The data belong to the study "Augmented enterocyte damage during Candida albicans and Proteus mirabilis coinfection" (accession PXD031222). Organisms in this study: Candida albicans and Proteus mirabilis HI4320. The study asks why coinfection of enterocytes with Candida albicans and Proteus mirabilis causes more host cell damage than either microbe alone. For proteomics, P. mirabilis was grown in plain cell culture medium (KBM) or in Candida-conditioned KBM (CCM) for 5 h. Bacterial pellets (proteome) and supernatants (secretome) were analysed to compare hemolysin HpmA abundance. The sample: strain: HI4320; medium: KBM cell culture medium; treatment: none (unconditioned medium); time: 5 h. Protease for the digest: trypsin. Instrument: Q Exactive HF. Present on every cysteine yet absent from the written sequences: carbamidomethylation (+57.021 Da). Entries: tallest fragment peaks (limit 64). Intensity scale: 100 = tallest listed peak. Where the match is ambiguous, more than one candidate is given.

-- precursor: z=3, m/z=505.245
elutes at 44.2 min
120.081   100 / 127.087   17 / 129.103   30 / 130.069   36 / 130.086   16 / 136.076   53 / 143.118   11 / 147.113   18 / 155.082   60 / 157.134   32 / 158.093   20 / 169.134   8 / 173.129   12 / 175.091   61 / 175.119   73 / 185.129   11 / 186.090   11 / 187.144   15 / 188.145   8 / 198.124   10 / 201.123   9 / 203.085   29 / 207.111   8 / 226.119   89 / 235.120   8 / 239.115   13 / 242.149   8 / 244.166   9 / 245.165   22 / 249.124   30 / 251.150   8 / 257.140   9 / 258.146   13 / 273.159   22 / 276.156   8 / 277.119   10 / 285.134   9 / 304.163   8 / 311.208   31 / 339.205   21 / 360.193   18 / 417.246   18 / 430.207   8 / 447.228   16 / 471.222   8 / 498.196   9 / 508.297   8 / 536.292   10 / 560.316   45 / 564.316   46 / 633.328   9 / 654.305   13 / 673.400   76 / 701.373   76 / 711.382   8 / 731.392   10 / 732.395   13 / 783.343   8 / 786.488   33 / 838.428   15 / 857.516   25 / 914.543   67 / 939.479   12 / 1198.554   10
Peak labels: 175.119 is y1 | 304.163 is y2 | 417.246 is y3 | 564.316 is y4 | 701.373 is y5 | 838.428 is y6 | 939.479 is y7 | 1198.554 is y10 | 203.085 is b2 | 158.093 is y1-NH3 | 175.091 is a2 | 258.146 is LSG internal | 120.081 is imm(F)
Peptide call: MALSGDTHHFLER
ID confidence: almost certain
Mods: none
Chemical formula: C65H100N20O20S
Calculated monoisotopic mass: 1512.7143 Da
Backbone bonds with an ion: 9 of 12
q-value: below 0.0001
From protein: Cytidylyltransferase (PMI2195, B4F1R2)
Protein positions: 135-147
Species: Proteus mirabilis
Neutral mass: 1512.713 Da
Order taken from the database: M1-A2, S4-D6